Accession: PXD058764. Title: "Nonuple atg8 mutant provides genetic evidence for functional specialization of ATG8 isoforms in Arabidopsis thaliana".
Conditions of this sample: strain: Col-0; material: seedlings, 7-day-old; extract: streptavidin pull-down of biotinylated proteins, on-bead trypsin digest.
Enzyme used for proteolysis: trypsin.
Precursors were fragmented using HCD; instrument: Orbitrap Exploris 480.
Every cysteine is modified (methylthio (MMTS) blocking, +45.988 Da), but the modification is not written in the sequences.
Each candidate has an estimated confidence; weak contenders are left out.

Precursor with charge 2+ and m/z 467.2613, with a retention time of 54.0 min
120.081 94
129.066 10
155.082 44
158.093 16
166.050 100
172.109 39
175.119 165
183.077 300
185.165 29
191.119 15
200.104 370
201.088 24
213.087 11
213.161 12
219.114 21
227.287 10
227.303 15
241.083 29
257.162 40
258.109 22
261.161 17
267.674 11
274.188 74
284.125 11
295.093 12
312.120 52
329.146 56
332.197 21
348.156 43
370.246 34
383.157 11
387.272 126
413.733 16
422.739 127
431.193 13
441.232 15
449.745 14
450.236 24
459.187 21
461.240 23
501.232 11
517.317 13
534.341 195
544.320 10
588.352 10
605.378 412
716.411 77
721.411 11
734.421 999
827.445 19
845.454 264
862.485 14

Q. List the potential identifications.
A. AQEAFLVR 99%

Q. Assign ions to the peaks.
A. 120.081 -> imm. F, 158.093 -> y(1)-NH3, 172.109 -> a(2), 175.119 -> y(1), 183.077 -> b(2)-NH3, 185.165 -> internal-LV-CO, 191.119 -> internal-AF-CO, 200.104 -> b(2), 201.088 -> internal-EA, 213.161 -> internal-LV, 219.114 -> internal-AF, 257.162 -> y(2)-NH3, 258.109 -> internal-QE, 261.161 -> internal-FL, 267.674 -> y(4)++, 274.188 -> y(2), 312.120 -> b(3)-NH3, 329.146 -> b(3), 332.197 -> internal-AFL, 348.156 -> internal-EAF, 370.246 -> y(3)-NH3, 383.157 -> b(4)-NH3, 387.272 -> y(3), 422.739 -> y(7)-H2O++, 461.240 -> internal-EAFL, 517.317 -> y(4)-NH3, 534.341 -> y(4), 588.352 -> y(5)-NH3, 605.378 -> y(5), 716.411 -> y(6)-H2O, 734.421 -> y(6), 845.454 -> y(7)-NH3, 862.485 -> y(7)

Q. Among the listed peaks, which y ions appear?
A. y1, y2, y3, y4, y5, y6 and y7.

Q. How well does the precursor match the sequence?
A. The computed m/z is 467.2613; the error is therefore +0.1 ppm.